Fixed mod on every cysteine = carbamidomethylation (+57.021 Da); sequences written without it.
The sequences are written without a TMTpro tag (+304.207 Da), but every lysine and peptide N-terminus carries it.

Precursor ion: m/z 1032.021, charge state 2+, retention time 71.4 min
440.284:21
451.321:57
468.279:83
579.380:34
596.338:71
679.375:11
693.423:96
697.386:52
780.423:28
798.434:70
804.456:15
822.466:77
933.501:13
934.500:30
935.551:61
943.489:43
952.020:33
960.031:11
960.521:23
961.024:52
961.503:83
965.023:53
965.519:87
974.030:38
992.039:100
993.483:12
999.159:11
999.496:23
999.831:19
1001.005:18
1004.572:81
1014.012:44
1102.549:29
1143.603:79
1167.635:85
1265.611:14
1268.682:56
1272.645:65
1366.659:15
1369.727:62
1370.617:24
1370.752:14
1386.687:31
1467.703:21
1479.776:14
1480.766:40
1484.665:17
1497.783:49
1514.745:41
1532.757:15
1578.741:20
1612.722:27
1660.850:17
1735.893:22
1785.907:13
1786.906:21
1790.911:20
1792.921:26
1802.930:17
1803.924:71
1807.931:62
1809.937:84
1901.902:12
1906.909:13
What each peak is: 451.321 y1 +K, 579.380 y2 +Q, 693.423 y3 +N, 822.466 y4 +E, 935.551 y5 +I, 1102.549 y6 +S[Phospho], 1265.611 y7 +Y, 1366.659 y8 +T, 1467.703 y9 +T, 468.279 b1 +Y, 596.338 b2 +Q, 697.386 b3 +T, 798.434 b4 +T, 961.503 b5 +Y, 1370.617 b8 +S[Phospho]IE, 1484.665 b9 +N, 1612.722 b10 +Q, 804.456 y4-H2O, 1004.572 y6-H3PO4, 1167.635 y7-H3PO4, 1268.682 y8-H3PO4, 1369.727 y9-H3PO4, 1497.783 y10-H3PO4, 1578.741 y10-NH3, 679.375 b3-H2O, 780.423 b4-H2O, 943.489 b5-H2O, 1143.603 b7-H3PO4, 1272.645 b8-H3PO4, 1386.687 b9-H3PO4, 1514.745 b10-H3PO4, 440.284 a1, 933.501 a5
Candidate: YQTTYS[Phospho]IENQK
Match confidence: high, 99%
Modifications: phosphorylation on S6 | Chemical formula: C76[13C]14H142N17[15N]4O31P | Matched intensity: 60% | Backbone bonds with an ion: 10 of 10 | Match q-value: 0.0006 | From protein: Uncharacterized protein (PF3D7_1139800, Q8IHW8) | Protein positions: 1948-1958

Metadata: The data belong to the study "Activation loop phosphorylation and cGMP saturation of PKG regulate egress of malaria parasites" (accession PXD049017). The sample was sourced from Plasmodium falciparum 3D7. Experimental condition: strain: 3D7; material: schizonts; treatment: compound 2 for 2 h then washout for 15 min; extract: phosphopeptides (SMOAC TiO2 and Fe-NTA), high pH reversed-phase fraction; tmt mix: PKG-GFP control, pkg T695A and pkg T695E lines (rapamycin treated), 3 biological x 2 technical replicates; fraction: 4. Enzymatic digestion was performed using trypsin. The spectra come from Orbitrap Eclipse, and fragmentation was by CID.